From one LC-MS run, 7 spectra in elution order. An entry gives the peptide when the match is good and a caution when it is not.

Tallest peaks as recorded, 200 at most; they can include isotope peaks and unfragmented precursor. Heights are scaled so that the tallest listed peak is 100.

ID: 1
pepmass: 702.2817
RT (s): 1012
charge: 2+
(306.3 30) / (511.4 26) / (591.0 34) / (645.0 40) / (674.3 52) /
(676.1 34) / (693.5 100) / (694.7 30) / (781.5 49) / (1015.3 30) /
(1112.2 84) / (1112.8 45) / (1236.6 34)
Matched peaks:
781.5,y_7
1015.3,y_9 +AY
1112.8,y_10 +P
693.5,precursor-18^2+
Putative IDs:
- GSM(ox)PAYSGNNM(ox)DK: 0.90

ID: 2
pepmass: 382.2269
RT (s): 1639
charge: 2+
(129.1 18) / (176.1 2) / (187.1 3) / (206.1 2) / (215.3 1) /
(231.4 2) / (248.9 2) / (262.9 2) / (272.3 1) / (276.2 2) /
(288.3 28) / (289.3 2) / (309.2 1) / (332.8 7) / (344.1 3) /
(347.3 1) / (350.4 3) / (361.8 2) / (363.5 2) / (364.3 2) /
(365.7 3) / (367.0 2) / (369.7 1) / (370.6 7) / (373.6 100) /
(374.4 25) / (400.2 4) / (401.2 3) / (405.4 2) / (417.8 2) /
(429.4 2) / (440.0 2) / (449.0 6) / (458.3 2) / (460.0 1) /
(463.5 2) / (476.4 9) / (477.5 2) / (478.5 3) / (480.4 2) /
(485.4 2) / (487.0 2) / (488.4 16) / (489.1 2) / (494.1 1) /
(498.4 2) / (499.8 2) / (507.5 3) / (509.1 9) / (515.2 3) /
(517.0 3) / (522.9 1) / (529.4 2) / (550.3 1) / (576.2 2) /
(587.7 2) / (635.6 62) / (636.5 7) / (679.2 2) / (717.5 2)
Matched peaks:
288.3,y_2 +IR
635.6,y_5 +SFL
129.1,b_2 +AG
476.4,b_5 +SFL
458.3,b_5-18
373.6,precursor-18^2+
477.5,b_5 13C
636.5,y_5 13C
Putative IDs:
- AGSFLIR: 0.55

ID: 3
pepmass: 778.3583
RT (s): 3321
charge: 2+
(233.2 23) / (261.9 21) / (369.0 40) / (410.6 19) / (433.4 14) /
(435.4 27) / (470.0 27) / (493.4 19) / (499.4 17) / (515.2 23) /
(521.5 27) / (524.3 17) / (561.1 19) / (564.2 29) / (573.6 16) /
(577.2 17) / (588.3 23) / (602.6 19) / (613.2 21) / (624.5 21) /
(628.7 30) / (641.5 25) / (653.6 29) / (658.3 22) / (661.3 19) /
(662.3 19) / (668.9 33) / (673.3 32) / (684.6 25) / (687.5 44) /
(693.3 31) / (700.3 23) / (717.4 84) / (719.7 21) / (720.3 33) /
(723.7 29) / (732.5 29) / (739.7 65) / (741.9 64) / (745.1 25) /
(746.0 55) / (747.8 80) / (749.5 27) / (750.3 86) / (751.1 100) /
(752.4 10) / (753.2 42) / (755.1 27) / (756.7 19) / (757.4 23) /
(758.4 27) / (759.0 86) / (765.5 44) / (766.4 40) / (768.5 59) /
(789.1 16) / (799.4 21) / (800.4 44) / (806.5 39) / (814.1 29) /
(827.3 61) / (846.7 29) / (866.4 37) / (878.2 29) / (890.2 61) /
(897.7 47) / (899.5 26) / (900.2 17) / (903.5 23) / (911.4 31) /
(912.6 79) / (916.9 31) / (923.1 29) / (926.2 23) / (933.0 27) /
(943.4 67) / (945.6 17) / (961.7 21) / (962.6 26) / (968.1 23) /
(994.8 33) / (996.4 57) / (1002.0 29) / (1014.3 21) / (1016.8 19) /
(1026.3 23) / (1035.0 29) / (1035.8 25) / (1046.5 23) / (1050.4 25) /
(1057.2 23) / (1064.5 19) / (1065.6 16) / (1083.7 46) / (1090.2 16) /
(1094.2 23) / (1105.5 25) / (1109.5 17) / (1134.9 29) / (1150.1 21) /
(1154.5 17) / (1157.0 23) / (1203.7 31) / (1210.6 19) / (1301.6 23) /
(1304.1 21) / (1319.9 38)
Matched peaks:
524.3,y_4
653.6,y_5 +E
750.3,y_6 +P
897.7,y_7 +F
1083.7,y_9 +DA
588.3,b_5
806.5,b_7 +AF
903.5,b_8 +P
641.5,b_6-18
Putative IDs:
- LGC[+71.0371]QDAFPEVYDK: 0.90

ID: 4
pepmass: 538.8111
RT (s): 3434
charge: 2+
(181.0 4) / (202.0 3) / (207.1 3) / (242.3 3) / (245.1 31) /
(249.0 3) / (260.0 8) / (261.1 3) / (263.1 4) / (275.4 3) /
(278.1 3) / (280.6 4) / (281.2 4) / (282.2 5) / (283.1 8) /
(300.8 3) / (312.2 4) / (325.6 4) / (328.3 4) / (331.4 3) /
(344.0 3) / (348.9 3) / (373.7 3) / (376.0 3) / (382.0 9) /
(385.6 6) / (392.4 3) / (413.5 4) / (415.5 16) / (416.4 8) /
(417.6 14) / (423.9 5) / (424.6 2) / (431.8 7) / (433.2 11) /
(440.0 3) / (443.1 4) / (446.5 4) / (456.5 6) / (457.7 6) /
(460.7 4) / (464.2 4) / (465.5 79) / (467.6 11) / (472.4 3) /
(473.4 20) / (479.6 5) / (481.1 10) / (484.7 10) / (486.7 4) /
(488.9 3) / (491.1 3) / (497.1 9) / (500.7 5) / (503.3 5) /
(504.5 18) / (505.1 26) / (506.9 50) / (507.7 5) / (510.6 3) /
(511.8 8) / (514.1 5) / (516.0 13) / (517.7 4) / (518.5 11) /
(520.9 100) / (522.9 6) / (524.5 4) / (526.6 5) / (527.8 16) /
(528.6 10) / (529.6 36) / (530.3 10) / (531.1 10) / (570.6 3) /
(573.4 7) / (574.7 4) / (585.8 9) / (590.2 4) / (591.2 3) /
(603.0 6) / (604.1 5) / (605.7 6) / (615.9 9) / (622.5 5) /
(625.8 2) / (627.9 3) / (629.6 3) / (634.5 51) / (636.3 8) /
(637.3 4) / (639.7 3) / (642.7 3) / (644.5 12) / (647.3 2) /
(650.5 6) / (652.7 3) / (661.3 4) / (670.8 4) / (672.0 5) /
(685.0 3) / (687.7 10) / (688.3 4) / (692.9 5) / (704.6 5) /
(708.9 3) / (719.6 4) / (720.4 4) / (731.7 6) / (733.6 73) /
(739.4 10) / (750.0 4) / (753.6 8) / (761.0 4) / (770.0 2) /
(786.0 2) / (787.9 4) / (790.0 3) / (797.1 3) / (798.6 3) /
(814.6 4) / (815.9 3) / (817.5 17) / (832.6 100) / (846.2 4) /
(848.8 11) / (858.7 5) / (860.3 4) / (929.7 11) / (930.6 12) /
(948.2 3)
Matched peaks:
634.5,y_6
733.6,y_7 +V
832.6,y_8 +V
929.7,y_9 +P
465.5,y_9^2+
245.1,b_2 +FP
817.5,b_8
930.6,b_9 +L
415.5,a_4
529.6,precursor-18^2+
Putative IDs:
- FPVVAM(ox)GVLK: 0.99

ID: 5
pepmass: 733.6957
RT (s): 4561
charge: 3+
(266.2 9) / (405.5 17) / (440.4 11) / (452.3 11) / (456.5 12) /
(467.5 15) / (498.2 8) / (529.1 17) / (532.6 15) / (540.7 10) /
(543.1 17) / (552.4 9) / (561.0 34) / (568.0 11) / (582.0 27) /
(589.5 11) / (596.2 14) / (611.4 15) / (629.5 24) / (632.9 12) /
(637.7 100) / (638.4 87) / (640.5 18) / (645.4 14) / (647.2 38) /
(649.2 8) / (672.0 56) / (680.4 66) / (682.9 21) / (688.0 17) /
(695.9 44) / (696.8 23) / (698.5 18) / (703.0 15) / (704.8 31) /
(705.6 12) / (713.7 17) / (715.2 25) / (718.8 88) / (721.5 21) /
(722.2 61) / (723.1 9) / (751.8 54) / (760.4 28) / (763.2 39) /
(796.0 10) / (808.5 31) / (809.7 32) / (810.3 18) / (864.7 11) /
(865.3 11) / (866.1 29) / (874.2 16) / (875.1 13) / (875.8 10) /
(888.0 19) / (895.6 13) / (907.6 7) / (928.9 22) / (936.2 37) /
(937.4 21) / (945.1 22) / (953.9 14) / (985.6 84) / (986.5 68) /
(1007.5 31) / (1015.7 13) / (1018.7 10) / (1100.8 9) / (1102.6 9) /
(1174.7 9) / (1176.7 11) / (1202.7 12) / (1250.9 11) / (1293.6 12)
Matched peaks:
680.4,y_7
808.5,y_8 +Q
865.3,y_9 +G
936.2,y_10 +A
561.0,y_12^2+ +GQ
682.9,y_14^2+ +KD
809.7,y_17^2+ +VPG
582.0,b_7
937.4,y_10 13C
Putative IDs:
- GDPGTPGVPGKDGQAGQPGQPGPK: 0.90

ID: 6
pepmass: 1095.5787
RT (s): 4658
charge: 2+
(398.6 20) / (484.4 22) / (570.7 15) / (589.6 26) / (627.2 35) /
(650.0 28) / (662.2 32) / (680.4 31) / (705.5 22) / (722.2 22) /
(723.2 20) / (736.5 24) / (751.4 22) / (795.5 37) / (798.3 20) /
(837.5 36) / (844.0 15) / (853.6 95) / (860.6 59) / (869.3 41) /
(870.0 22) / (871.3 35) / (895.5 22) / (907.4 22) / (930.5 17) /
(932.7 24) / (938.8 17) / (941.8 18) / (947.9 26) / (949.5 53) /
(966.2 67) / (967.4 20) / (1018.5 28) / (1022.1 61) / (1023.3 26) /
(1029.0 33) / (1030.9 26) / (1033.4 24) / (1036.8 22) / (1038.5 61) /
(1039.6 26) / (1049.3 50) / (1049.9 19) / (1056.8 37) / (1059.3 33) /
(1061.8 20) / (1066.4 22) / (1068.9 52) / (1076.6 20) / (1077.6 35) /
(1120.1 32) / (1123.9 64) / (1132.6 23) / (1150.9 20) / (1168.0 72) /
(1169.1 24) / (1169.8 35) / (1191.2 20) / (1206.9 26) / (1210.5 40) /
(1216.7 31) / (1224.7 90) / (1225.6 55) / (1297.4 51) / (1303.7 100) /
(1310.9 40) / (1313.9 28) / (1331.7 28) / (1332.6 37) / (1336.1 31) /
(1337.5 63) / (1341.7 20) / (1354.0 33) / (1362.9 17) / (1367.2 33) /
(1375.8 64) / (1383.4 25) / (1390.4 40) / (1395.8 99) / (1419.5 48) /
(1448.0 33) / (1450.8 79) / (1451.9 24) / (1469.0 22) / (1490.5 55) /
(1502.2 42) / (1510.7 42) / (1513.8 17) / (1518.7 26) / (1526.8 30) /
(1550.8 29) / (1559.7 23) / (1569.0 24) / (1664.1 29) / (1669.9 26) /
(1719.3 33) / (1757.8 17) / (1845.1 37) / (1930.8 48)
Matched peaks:
680.4,y_5
1224.7,y_11
1337.5,y_12 +L
1450.8,y_13 +I
853.6,b_9
1395.8,b_15
1510.7,b_16 +D
1930.8,b_19 +DMC[+71.0371]
722.2,b_8-18
1451.9,y_13 13C
Putative IDs:
- ILATGANVILTTGGIDDMC[+71.0371]LK: 0.90

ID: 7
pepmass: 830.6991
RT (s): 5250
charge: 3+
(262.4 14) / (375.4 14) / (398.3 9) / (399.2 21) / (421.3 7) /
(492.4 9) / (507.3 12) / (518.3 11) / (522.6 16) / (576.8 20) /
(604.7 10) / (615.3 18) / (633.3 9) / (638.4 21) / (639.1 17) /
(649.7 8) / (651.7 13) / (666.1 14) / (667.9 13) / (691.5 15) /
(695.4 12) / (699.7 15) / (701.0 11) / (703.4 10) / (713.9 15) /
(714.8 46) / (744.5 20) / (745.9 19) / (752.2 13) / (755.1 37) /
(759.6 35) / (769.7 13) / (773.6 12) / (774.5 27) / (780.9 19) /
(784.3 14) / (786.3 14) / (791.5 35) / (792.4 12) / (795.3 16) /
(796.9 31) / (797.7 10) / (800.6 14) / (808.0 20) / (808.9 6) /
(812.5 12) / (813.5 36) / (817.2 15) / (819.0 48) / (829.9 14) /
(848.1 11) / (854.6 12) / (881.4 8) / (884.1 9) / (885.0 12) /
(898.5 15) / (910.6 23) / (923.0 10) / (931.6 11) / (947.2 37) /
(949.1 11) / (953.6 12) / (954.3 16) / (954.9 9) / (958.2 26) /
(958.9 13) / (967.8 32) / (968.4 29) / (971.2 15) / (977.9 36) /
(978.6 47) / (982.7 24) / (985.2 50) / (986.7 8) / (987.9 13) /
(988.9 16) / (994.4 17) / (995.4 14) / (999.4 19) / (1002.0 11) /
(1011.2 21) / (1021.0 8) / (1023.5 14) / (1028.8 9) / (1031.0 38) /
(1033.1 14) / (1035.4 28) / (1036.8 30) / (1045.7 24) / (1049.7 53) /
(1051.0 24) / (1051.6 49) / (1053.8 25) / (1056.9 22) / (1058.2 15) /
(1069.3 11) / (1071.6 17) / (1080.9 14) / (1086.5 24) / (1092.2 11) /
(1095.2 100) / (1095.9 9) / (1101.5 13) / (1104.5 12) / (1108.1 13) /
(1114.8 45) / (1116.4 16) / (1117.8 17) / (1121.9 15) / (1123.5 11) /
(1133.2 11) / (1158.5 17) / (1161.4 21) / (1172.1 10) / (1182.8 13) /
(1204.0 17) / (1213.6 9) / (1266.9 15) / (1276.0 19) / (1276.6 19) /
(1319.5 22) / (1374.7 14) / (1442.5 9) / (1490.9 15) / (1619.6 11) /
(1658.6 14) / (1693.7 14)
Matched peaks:
576.8,y_11^2+
848.1,y_15^2+
977.9,y_17^2+ +PY
1051.6,y_18^2+ +F
1095.2,y_19^2+ +S
633.3,b_5
755.1,b_12^2+
819.0,b_13^2+ +Q
1693.7,b_14 +G
985.2,b_17^2+ +GM(ox)A
1114.8,b_19^2+ +FL
518.3,b_4-18
615.3,b_5-18
1049.7,b_18-18^2+
Putative IDs:
- DWSFPYEYSYGLQGGM(ox)AFLDK: 0.90

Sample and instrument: The sample was sourced from Homo sapiens. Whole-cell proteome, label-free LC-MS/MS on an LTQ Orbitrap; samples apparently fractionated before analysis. Recorded for this sample: strain: PC-3; material: cells; health: lung adenocarcinoma. Digestion was done with trypsin. The peptide ions were fragmented by CID; the mass spectrometer was LTQ Orbitrap. Fragment masses are of low resolution, good to about 0.5 m/z.